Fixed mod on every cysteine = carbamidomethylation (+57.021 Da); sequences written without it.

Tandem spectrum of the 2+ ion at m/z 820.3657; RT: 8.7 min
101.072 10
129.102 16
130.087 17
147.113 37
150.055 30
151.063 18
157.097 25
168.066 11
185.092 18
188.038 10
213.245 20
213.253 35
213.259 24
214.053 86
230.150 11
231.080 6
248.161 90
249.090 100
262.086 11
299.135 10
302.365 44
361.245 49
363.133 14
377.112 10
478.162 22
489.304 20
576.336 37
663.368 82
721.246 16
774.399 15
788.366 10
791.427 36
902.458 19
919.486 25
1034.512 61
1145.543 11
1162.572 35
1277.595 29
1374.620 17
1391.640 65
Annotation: y1 +K at 147.113, y2 +T at 248.161, y3 +I at 361.245, y4 +Q at 489.304, y5 +S at 576.336, y6 +S at 663.368, y7 +Q at 791.427, y8 +Q at 919.486, y9 +D at 1034.512, y10 +Q at 1162.572, y11 +D at 1277.595, y12 +N at 1391.640, b2 +TM(+15.99) at 249.090, b3 +N at 363.133, b4 +D at 478.162, b6 +QD at 721.246, y1-H2O at 129.102, y1-NH3 at 130.087, y2-H2O at 230.150, y7-NH3 at 774.399, y8-NH3 at 902.458, y10-NH3 at 1145.543, y12-NH3 at 1374.620, b2-CH4SO at 185.092, b2-H2O at 231.080, b3-CH4SO at 299.135, precursor-CH4SO²⁺ at 788.366, int M(+15.99)N at 262.086, int M(+15.99)ND at 377.112, Q immonium at 101.072
Candidates:
1. TM(+15.99)NDQDQQSSQITK	0.99
Modifications: oxidation on M2; Formula: C63H106N20O29S; Calculated mass: 1638.7155 Da; Mass error: +0.8 ppm; Matched intensity: 75%; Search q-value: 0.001; Residues the ladder does not order: T1-M2

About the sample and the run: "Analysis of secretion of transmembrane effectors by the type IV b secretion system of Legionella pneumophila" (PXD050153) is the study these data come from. The sample comes from Legionella pneumophila. Digested with trypsin. Instrument: Q Exactive; fragmentation: HCD.